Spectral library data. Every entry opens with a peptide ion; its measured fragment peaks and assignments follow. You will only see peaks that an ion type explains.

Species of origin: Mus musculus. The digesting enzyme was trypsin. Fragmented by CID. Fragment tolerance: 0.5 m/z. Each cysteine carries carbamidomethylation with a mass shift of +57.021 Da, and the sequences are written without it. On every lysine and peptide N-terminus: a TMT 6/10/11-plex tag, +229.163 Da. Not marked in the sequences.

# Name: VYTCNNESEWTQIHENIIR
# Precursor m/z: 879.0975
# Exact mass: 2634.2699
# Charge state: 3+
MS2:
491.27 <93> [b6++]
492.09 <101> [b2+]
515.26 <300> [y4+]
555.81 <409> [b7++]
562.44 <200> [y9++]
593.20 <121> [b3+]
644.14 <377> [y5+]
645.24 <200> [y5+ 13C]
655.62 <237> [y10++]
720.10 <74> [y11++]
753.98 <75> [y12-H2O++]
756.98 <226> [b10++]
763.42 <226> [y12++]
781.19 <1000> [y6+]
782.23 <477> [y6+ 13C]
807.12 <168> [b11++]
873.30 <490> [p-H2O+++]
894.18 <285> [y7+]
928.01 <145> [b13++]
981.02 <70> [b6+]
996.94 <313> [b14++]
1022.30 <265> [y8+]
1023.36 <159> [y8+ 13C]
1060.82 <268> [b15++]
1110.29 <334> [b7+]
1111.34 <156> [b7+ 13C]
1118.36 <262> [b16++]
1123.38 <310> [y9+]
1154.09 <110> [y18++]
1174.49 <242> [b17++]
1231.20 <458> [b18++]
1309.37 <201> [y10+]
1326.27 <476> [b9+]
1327.41 <363> [b9+ 13C]
Reliability: secure